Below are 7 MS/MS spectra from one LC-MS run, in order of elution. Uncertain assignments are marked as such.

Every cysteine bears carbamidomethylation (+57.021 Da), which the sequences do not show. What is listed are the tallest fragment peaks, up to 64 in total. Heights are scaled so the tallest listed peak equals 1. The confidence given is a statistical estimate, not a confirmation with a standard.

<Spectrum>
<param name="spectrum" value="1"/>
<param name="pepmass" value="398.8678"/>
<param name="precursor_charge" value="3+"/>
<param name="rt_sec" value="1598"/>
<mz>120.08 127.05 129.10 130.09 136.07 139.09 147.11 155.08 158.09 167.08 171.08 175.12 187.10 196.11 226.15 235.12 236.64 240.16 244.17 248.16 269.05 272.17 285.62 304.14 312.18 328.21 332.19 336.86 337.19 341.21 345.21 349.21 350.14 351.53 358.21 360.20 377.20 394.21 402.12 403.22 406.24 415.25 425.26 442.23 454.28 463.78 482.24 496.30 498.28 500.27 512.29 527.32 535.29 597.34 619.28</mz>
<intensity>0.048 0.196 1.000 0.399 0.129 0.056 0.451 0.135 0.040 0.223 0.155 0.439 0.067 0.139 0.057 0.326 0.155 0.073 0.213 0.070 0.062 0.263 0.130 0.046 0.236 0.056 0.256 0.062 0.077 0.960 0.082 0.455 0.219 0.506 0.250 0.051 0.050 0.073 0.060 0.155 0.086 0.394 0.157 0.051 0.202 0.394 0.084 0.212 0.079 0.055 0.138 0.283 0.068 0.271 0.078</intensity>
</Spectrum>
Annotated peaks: 147.11 y(1), 248.16 y(2), 349.21 y(3), 415.25 y(8)(2+), 463.78 y(9)(2+), 269.05 b(2), 129.10 y(1)-18, 130.09 y(1)-17, 498.28 y(10)-98(2+), 171.08 b(2)-98
Rank 1: TS[Phospho]PGRPLGTTK
Estimated probability: 0.95
Other possibilities: T[Phospho]SPGRPLGTTK, probability 0.05
Elemental formula: C47H84N15O19P | Measured neutral mass: 1193.582 Da | Residues the ladder does not order: T1-S2, G4-G8

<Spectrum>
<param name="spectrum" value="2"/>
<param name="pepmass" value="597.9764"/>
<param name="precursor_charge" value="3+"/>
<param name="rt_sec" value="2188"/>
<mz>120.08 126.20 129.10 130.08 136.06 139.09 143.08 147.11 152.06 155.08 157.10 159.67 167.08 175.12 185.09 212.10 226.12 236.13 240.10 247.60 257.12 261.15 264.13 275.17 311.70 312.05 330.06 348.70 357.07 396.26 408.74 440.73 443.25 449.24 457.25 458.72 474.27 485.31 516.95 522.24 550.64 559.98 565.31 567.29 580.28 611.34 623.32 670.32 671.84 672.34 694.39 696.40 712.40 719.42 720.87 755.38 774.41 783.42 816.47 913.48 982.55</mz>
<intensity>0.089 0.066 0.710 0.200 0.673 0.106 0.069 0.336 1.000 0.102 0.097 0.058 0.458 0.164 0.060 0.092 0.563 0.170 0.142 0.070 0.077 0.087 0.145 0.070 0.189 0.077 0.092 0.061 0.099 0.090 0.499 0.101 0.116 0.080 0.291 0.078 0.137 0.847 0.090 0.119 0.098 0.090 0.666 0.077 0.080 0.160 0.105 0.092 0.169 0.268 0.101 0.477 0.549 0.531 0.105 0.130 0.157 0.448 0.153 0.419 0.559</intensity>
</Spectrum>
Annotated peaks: 147.11 y(1), 485.31 y(4), 719.42 y(6), 816.47 y(7), 408.74 y(7)(2+), 755.38 y(13)(2+), 396.26 b(4), 611.34 b(6), 712.40 b(7), 129.10 y(1)-18, 130.08 y(1)-17, 443.25 y(8)-98(2+), 982.55 y(9)-98, 783.42 y(15)-98(2+), 694.39 b(7)-18, 774.41 b(15)-98(2+), 565.31 parent-98(3+)
Rank 1: KPGLSQTPS[Phospho]PPHPQLK
Estimated probability: 0.99
Other possibilities: none close
Elemental formula: C77H127N22O25P | Measured neutral mass: 1790.907 Da | Residues the ladder does not order: K1-G3, S5-Q6, P8-S9, P11-H12, P13-L15

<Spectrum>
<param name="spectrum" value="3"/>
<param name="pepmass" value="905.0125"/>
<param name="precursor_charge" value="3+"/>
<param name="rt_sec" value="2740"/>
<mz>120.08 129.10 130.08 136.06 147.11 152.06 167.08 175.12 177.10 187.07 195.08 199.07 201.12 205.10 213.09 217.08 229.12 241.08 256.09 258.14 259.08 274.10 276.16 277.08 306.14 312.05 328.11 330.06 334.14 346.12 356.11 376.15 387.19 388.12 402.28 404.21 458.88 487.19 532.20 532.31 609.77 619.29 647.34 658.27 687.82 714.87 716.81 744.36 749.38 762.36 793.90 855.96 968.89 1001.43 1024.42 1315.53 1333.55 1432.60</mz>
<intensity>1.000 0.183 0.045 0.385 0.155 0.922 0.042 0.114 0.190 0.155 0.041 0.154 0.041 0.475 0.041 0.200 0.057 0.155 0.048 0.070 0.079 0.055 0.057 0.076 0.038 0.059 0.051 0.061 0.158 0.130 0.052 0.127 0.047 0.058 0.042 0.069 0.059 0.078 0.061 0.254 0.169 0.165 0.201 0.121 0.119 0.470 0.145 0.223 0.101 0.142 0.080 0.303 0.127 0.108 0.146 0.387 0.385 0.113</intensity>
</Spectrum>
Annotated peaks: 147.11 y(1), 276.16 y(2), 404.21 y(3), 532.31 y(4), 647.34 y(5), 762.36 y(6), 205.10 b(2), 334.14 b(3), 129.10 y(1)-18, 130.08 y(1)-17, 258.14 y(2)-18, 387.19 y(3)-17, 744.36 y(6)-18, 1333.55 y(11)-98, 1432.60 y(12)-98, 716.81 y(12)-98(2+), 968.89 y(16)-98(2+), 532.20 b(5)-18, 177.10 a(2), 306.14 a(3), 187.07 int GE, 199.07 int ES-18, 201.12 int EV-28, 217.08 int ES, 229.12 int EV, 256.09 int GES-18, 274.10 int GES, 277.08 int EM[Oxidation], 328.11 int ESE-18, 346.12 int ESE, 376.15 int VEM[Oxidation], 120.08 imm F
Rank 1: FGESEEVEM[Oxidation]EVES[Phospho]DEEDDKQEK
Estimated probability: 0.99
Other possibilities: none close
Elemental formula: C106H162N25O54PS | Measured neutral mass: 2712.016 Da | Residues the ladder does not order: F1-G2, S4-E16

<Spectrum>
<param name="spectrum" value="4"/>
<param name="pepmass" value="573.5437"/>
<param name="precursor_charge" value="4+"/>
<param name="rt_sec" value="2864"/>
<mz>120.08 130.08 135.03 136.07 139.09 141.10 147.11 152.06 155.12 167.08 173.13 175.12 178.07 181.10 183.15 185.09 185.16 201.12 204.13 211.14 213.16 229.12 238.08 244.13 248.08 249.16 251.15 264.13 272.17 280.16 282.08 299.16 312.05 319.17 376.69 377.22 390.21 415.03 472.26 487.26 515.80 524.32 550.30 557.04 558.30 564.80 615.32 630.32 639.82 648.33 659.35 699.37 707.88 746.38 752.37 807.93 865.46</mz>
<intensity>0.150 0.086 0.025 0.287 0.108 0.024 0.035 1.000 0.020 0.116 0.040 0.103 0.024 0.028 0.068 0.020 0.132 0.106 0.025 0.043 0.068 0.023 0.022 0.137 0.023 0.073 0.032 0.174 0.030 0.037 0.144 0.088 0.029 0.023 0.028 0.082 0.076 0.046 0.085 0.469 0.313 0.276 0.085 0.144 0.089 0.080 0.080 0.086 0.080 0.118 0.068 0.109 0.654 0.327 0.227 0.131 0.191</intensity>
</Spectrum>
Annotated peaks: 175.12 y(1), 319.17 y(3), 390.21 y(4), 487.26 y(5), 244.13 y(5)(2+), 615.32 y(6), 752.37 y(7), 376.69 y(7)(2+), 865.46 y(8), 558.30 y(10)(2+), 659.35 y(12)(2+), 707.88 y(13)(2+), 472.26 y(13)(3+), 807.93 y(15)(2+), 299.16 y(6)-18(2+), 699.37 y(13)-17(2+), 185.09 b(2)-98, 550.30 int PTTHL
Rank 1: TT[Phospho]SPPLSIPTTHLIHQPAGSR
Estimated probability: 0.35
Other possibilities: TTS[Phospho]PPLSIPTTHLIHQPAGSR, probability 0.35; T[Phospho]TSPPLSIPTTHLIHQPAGSR, probability 0.20
Measured neutral mass: 2290.146 Da

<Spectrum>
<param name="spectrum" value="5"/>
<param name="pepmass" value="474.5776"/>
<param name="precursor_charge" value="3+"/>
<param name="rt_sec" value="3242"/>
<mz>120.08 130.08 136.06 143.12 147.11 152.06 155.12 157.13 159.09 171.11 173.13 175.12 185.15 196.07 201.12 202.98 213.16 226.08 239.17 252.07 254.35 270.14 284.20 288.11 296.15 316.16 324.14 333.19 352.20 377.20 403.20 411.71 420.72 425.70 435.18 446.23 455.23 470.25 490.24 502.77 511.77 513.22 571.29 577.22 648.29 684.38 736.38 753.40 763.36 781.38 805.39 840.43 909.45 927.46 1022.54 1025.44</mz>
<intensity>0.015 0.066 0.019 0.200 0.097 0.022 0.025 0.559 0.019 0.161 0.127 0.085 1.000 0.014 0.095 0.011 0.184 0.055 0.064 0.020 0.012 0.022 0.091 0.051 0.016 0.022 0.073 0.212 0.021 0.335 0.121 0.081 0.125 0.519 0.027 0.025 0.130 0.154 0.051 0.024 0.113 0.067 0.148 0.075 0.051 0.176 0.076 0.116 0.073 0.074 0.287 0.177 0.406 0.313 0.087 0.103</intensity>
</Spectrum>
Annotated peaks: 147.11 y(1), 333.19 y(2), 470.25 y(3), 571.29 y(4), 684.38 y(5), 1025.44 y(8), 513.22 y(8)(2+), 284.20 b(3), 316.16 y(2)-17, 753.40 y(6)-98, 377.20 y(6)-98(2+), 840.43 y(7)-98, 420.72 y(7)-98(2+), 927.46 y(8)-98, 157.13 a(2), 352.20 int LTH, 159.09 imm W
Rank 1: LAVLSSS[Phospho]LTHWK
Estimated probability: 0.95
Other possibilities: none close
Elemental formula: C62H101N16O20P | Measured neutral mass: 1420.711 Da | Residues the ladder does not order: L1-V3, S5-S7

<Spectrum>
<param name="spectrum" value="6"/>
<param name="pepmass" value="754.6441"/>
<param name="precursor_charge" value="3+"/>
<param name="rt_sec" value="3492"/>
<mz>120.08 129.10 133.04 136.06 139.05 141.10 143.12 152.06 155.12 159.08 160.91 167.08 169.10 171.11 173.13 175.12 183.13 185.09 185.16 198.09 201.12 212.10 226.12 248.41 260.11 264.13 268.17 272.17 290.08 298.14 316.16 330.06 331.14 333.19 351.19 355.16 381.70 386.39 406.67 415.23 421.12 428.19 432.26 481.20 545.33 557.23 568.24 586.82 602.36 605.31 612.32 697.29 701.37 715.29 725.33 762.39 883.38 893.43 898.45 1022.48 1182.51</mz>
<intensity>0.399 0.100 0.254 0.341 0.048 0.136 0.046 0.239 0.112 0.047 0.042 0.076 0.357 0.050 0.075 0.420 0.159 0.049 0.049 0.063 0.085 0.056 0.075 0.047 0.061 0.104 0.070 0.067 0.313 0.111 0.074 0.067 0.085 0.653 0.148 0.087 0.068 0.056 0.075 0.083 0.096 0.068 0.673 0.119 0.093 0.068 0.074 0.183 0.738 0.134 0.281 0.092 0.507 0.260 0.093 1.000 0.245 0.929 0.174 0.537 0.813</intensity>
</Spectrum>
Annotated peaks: 175.12 y(1), 333.19 y(3), 432.26 y(4), 602.36 y(6), 762.39 y(7), 381.70 y(7)(2+), 893.43 y(8), 1022.48 y(9), 1182.51 y(10), 201.12 b(2), 316.16 y(3)-17, 415.23 y(4)-17, 298.14 b(3)-18, 355.16 b(4)-18, 715.29 b(8)-98, 883.38 b(10)-98, 173.13 a(2), 141.10 int PA-28, 143.12 int AV-28, 159.08 int GT, 169.10 int PA, 171.11 int AV, 260.11 int VC, 268.17 int PAV, 290.08 int CE, 331.14 int AVC, 421.12 int CEM, 428.19 int PAVC, 133.04 imm C(cam)
Rank 1: SLDGSGS[Phospho]EPAVCEMCGIVGTR
Estimated probability: 0.50
Other possibilities: SLDGS[Phospho]GSEPAVCEMCGIVGTR, probability 0.30; S[Phospho]LDGSGSEPAVCEMCGIVGTR, probability 0.20
Measured neutral mass: 2260.910 Da

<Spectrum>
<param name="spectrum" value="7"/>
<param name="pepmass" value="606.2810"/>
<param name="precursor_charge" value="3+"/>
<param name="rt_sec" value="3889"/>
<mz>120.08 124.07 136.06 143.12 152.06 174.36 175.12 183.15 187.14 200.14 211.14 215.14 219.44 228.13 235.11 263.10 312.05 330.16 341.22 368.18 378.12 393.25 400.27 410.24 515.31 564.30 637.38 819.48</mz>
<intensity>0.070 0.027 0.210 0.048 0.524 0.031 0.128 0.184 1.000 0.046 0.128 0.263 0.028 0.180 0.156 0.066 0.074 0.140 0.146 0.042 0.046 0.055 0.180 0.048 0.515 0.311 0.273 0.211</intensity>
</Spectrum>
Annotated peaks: 175.12 y(1), 400.27 y(3), 368.18 y(6)(2+), 215.14 b(2), 330.16 b(3), 637.38 y(6)-98, 564.30 y(10)-98(2+), 187.14 a(2), 183.15 int PL-28, 211.14 int PL, 235.11 int DF-28, 263.10 int DF, 120.08 imm F
Rank 1: TLDFDPLLS[Phospho]PAS[Phospho]PKR
Estimated probability: 0.90
Other possibilities: none close
Elemental formula: C75H123N19O29P2 | Measured neutral mass: 1815.821 Da | Residues the ladder does not order: T1-L2, F4-S9, P10-S12, P13-K14

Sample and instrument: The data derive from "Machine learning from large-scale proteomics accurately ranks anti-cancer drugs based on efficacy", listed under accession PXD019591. Sample: Homo sapiens. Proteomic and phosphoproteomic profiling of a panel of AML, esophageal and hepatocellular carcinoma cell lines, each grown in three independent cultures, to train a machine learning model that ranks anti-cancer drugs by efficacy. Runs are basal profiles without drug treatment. Conditions of this sample: material: cancer cell line. Protein digestion was performed with trypsin. Mass spectrometer: Q Exactive Plus.